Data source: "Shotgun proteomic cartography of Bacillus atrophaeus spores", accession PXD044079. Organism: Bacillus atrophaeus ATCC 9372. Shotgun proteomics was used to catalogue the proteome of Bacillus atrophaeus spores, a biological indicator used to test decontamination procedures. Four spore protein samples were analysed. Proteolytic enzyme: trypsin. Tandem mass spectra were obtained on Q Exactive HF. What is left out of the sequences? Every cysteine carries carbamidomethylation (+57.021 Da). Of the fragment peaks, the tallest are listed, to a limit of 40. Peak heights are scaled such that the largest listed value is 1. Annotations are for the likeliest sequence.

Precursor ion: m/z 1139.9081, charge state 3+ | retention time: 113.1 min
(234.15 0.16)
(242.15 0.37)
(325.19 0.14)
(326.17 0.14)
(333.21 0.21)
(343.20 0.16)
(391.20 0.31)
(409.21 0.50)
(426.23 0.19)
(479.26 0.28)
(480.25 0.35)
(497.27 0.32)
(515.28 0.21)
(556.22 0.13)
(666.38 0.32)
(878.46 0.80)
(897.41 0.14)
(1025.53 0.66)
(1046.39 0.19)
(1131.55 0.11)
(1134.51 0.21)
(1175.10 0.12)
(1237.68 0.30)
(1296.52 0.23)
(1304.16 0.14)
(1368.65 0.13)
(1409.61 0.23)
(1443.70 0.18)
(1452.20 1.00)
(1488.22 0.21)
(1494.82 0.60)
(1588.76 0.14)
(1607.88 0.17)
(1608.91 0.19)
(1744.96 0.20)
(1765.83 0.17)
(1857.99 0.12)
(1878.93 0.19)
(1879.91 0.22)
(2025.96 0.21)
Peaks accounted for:
234.15	y2 +SK
333.21	y3 +V
666.38	y6 +AYV
878.46	y8 +PD
1025.53	y9 +F
1237.68	y11 +VI
1494.82	y14 +GSL
1744.96	y16 +HI
1452.20	y27^2
242.15	b2 +QL
343.20	b3 +T
515.28	b5 +TA
1443.70	y27-NH3^2
325.19	b3-H2O
326.17	b3-NH3
426.23	b4-H2O
497.27	b5-H2O
1131.55	b22-H2O^2
479.26	DIHI internal
556.22	PAEEE internal
Top hit: QLTTAPAEEESSSNDIHIGSLVIFPDAYVVSK, fairly confident, 90%
Modifications: none
Matched intensity: 61%
Bond coverage: 11 of 31
Source protein: Transcriptional regulatory protein WalR (BATR1942_18295, A0ABN3ZGA9)
Measured neutral mass: 3416.702 Da
Order taken from the database: Q1-L2, T4-A5, P6-I16, H17-I18, G19-L21, V22-I23, P25-D26, A27-V29, S31-K32